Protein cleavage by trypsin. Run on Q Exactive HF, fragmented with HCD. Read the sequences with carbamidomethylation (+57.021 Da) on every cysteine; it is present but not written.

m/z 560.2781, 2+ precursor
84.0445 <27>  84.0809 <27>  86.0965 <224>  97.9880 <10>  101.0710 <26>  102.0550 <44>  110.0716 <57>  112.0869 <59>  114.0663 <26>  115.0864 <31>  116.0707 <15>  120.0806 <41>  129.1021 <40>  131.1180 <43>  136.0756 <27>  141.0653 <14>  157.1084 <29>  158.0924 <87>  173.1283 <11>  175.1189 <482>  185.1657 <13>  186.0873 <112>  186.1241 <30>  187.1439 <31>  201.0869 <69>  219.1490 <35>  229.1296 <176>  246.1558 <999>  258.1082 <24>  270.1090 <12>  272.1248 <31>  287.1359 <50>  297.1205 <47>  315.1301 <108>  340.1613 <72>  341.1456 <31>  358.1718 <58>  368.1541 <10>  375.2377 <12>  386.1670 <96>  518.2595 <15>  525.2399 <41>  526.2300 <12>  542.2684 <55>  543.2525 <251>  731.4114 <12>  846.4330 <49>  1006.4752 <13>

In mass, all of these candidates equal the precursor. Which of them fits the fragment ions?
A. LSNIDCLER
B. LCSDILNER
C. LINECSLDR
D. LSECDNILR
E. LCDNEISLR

Chosen: E (LCDNEISLR).

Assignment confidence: very high
What each peak is: imm. E-H2O 84.0445, imm. L/I 86.0965, imm. E 102.0550, imm. R-NH3 112.0869, y1-H2O 157.1084, y1-NH3 158.0924, y1 175.1189, y3 375.2377, y6 731.4114, y7 846.4330, y8 1006.4752